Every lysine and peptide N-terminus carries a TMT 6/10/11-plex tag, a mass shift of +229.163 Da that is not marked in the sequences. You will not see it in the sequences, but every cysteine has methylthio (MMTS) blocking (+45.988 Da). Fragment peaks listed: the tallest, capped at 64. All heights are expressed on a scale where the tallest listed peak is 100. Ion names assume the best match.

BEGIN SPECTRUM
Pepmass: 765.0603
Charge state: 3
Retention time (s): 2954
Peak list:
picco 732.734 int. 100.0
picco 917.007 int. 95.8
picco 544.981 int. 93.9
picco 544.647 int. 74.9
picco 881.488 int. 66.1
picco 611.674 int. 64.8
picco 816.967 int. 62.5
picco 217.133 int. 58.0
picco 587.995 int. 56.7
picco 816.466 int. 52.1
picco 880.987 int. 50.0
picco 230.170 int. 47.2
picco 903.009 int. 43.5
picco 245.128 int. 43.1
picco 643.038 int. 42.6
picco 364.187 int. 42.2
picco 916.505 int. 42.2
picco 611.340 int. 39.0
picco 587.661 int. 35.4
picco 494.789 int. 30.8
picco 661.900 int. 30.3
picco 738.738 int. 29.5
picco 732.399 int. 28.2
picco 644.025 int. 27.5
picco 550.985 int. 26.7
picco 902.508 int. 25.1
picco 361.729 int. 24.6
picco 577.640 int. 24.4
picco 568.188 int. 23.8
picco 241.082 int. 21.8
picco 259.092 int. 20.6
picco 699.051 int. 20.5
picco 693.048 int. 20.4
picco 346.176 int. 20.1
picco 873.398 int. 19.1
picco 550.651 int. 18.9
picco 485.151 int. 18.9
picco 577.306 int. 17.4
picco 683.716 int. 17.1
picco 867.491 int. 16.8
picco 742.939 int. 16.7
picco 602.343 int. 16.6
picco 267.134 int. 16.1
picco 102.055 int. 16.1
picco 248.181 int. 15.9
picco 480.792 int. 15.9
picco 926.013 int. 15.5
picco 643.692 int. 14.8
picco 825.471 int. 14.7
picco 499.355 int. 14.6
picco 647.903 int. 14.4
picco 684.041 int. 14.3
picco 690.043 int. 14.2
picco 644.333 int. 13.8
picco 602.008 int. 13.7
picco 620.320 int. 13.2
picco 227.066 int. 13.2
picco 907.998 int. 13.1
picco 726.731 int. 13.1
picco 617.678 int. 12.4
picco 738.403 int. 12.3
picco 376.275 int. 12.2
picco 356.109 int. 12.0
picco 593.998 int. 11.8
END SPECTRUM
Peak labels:
| m/z | ion |
|---|---|
| 267.134 | y(2) |
| 364.187 | y(3) |
| 873.398 | y(8) |
| 499.355 | b(2) |
| 102.055 | y(1)-H2O |
| 346.176 | y(3)-H2O |
| 361.729 | b(5)-H3PO4++ |
| 661.900 | b(9)-H3PO4++ |
| 816.466 | b(12)-H3PO4++ |
| 880.987 | b(13)-H3PO4++ |
| 916.505 | b(14)-H3PO4++ |
| 732.399 | p-H3PO4+++ |
| 230.170 | tag ion |
| 816.967 | b(12)-H3PO4++ isotope |
| 881.488 | b(13)-H3PO4++ isotope |
Sequence: LRPGS[Phospho]GGEKPPDEAPFT
Estimated confidence: 90%
Modified residues: phosphorylation on S5; Elemental formula: C93[13C]8H160N23[15N]2O33P; Mass error: +1.5 ppm; Explained intensity: 27%; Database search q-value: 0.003; Protein match: Titin (Ttn, A2ASS6); Neutral mass: 2292.159 Da; Cleavage: one end was not made by the enzyme

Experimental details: The specimen is from Mus musculus. Sample conditions: strain: C57BL/6J; material: quadriceps muscle; extract: TiO2 phosphopeptide enrichment (acetyl-lysine flow-through); sex: male; mixed groups: young, aged, aged + Corylin, pooled reference. Enzyme: trypsin. Measurements were performed with Orbitrap Fusion Lumos as the instrument.